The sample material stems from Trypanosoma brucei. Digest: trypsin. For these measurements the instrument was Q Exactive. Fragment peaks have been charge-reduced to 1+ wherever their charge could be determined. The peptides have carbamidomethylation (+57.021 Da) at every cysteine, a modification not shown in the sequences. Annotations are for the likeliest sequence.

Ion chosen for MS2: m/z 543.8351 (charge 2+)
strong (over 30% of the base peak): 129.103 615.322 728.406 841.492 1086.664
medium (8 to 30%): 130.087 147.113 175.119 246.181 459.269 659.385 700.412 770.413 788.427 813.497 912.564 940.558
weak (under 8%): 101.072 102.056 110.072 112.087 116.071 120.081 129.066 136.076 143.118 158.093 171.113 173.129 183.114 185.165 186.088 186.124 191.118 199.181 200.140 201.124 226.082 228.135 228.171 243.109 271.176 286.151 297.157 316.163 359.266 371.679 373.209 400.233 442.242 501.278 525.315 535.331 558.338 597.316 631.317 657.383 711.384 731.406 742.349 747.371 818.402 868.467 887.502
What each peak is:
* 147.11 = y1
* 246.18 = y2
* 359.27 = y3
* 400.23 = b4
* 501.28 = b5
* 615.32 = b6
* 728.41 = b7
* 841.49 = b8
* 940.56 = b9
* 129.10 = y1-H2O
* 130.09 = y1-NH3
* 228.17 = y2-H2O
* 597.32 = b6-H2O
* 711.38 = b7-NH3
* 700.41 = a7
* 813.50 = a8
* 912.56 = a9
* 1086.66 = prec
* 112.09 = R-NH3 immonium
Putative IDs:
1) RSGVTNIIVK (prob. 99%)
Molecular formula: C47H87N15O14 | Calculated monoisotopic mass: 1085.6557 Da | Share of listed intensity explained: 66% | Bonds covered: 6 of 9 | Protein: Polyadenylate-binding protein (Tb09.211.2150, Q38DU2) | Protein positions: 92-101 | Stretches of unproven order: R1-V4